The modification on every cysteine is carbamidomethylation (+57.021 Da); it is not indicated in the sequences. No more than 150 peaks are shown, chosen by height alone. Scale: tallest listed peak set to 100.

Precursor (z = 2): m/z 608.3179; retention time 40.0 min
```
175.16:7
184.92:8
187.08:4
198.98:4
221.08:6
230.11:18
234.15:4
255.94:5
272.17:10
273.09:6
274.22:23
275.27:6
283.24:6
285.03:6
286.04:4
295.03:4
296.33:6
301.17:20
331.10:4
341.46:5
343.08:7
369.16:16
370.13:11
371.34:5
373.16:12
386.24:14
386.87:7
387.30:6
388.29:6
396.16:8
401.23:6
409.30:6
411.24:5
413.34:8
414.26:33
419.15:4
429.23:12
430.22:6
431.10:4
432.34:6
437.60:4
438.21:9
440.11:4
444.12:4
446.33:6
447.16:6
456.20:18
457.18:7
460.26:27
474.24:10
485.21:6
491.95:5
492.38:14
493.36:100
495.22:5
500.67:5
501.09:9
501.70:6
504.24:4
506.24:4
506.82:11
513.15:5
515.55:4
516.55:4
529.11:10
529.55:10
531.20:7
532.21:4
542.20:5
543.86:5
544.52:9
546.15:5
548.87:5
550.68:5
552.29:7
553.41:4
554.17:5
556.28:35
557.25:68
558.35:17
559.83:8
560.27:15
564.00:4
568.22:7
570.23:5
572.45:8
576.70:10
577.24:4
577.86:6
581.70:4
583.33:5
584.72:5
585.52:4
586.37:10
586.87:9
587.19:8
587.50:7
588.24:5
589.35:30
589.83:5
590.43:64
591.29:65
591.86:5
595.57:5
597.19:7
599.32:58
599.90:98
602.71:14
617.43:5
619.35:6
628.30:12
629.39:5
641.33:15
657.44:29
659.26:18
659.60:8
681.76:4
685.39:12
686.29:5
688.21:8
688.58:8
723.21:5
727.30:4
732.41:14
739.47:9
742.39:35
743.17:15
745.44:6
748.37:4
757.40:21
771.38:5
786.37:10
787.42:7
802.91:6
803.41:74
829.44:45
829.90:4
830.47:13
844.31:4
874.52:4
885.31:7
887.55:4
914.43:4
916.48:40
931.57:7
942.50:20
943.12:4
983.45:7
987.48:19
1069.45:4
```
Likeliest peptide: VSSLSGGAPADVR (very high)
PTMs: none
Molecular formula: C50H86N16O19
Calculated monoisotopic mass: 1214.6255 Da
Bond coverage: 8 of 12
Species: Prymnesium parvum
Peak assignments: y1 = 175.16, y4 = 460.26, y5 = 557.25, y6 = 628.30, y7 = 685.39, y8 = 742.39, y9 = 829.44, b2 = 187.08, b5 = 474.24, b6 = 531.20, b8 = 659.26, b4-H2O = 369.16, b5-H2O = 456.20, b8-H2O = 641.33, a7 = 560.27, y2 or b3 = 274.22, y10 or b11 = 942.50, precursor-H2O++ = 599.32, b5-H2O isotope = 457.18, y5 isotope = 558.35, y6 isotope = 629.39, y7 isotope = 686.29

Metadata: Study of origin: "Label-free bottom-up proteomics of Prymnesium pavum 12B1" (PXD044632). Sample organism: Prymnesium parvum. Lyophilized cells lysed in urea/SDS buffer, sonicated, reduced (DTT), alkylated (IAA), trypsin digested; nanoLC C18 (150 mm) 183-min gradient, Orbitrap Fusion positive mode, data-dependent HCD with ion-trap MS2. Recorded for this sample: strain: 12B1; material: lyophilized cell pellet; extract: tryptic peptides (urea/SDS lysate). Protease for the digest: trypsin. How were the spectra acquired? On Orbitrap Fusion, using CID. Fragments were measured at unit resolution, so match them within 0.5 m/z.